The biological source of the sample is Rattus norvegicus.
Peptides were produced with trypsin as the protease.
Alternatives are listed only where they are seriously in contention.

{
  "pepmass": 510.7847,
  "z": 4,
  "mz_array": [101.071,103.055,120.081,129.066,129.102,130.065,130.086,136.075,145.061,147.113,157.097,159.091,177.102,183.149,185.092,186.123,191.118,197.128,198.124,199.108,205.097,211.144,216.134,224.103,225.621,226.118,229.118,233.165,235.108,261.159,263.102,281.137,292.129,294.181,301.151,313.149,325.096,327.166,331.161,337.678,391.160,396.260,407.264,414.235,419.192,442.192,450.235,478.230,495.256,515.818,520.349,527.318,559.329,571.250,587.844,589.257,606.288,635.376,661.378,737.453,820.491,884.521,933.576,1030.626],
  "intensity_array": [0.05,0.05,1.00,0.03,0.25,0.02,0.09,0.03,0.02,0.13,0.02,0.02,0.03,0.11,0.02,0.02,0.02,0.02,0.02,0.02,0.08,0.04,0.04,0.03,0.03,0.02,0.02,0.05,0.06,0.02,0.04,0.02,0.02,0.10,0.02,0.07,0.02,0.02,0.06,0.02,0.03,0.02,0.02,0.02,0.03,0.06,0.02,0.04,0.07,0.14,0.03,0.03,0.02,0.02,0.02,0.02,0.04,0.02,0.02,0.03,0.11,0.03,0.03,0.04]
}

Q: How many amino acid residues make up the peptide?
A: 18 amino acid residues.

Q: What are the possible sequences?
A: SKDFQLFGSPLGKDLLFK
Match confidence: 0.99
Lower-ranked matches: nothing close

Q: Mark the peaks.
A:
m/z 101.071: immonium Q
m/z 120.081: immonium F
m/z 129.102: y1-H2O
m/z 130.086: y1-NH3
m/z 145.061: internal-GS
m/z 147.113: y1
m/z 157.097: internal-SP-CO
m/z 177.102: internal-FG-CO
m/z 183.149: internal-PL-CO
m/z 185.092: internal-SP
m/z 186.123: internal-GK
m/z 198.124: b2-H2O
m/z 199.108: b2-NH3
m/z 205.097: internal-FG
m/z 211.144: internal-PL
m/z 216.134: b2
m/z 229.118: internal-DL
m/z 233.165: internal-LF-CO
m/z 235.108: internal-DF-CO
m/z 261.159: internal-LF
m/z 263.102: internal-DF
m/z 292.129: internal-FGS
m/z 294.181: y2
m/z 301.151: internal-GKD
m/z 313.149: b3-H2O
m/z 331.161: b3
m/z 391.160: internal-DFQ
m/z 396.260: internal-PLGK
m/z 407.264: y3
m/z 414.235: internal-LGKD
m/z 450.235: a4
m/z 478.230: b4
m/z 515.818: y9²⁺
m/z 520.349: y4
m/z 559.329: y10²⁺
m/z 587.844: y11²⁺
m/z 589.257: b5-NH3
m/z 606.288: b5
m/z 635.376: y5
m/z 661.378: y12²⁺
m/z 820.491: y7
m/z 933.576: y8
m/z 1030.626: y9

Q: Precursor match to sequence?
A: We calculate m/z 510.7846, so the error is +0.3 ppm.